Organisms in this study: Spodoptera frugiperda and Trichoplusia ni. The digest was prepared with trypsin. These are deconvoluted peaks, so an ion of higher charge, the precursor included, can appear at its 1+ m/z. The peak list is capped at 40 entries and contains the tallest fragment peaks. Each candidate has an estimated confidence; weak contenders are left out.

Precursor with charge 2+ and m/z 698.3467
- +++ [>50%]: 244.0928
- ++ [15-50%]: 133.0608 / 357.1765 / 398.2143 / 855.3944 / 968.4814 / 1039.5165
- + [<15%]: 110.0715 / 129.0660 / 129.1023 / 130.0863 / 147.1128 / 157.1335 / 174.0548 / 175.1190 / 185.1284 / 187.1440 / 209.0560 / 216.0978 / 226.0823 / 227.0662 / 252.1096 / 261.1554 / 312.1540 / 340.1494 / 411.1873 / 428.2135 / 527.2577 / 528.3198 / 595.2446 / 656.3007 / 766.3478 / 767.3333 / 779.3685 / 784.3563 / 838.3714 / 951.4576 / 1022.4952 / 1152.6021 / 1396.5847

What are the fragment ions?
147.11 = y_1 +K | 261.16 = y_2 +N | 398.21 = y_3 +H | 527.26 = y_4 +E | 656.30 = y_5 +E | 784.36 = y_6 +Q | 855.39 = y_7 +A | 968.48 = y_8 +L | 1039.52 = y_9 +A | 1152.60 = y_10 +L | 244.09 = b_2 +DQ | 357.18 = b_3 +L | 428.21 = b_4 +A | 129.10 = y_1-H2O | 130.09 = y_1-NH3 | 766.35 = y_6-H2O | 767.33 = y_6-NH3 | 838.37 = y_7-NH3 | 951.46 = y_8-NH3 | 1022.50 = y_9-NH3 | 226.08 = b_2-H2O | 227.07 = b_2-NH3 | 340.15 = b_3-NH3 | 411.19 = b_4-NH3 | 216.10 = a_2 | 157.13 = int. LA-CO | 185.13 = int. LA | 252.11 = int. HN | 110.07 = H immonium

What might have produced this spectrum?
DQLALAQEEHNK
Confidence: confident, 99%
Runners-up: none

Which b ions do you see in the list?
b2, b3 and b4.

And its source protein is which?
SFRICE_014182 (SFRICE_014182, A0A2H1W3H3, Spodoptera frugiperda), residues 564 to 575.

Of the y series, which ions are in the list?
y1, y2, y3, y4, y5, y6, y7, y8, y9 and y10.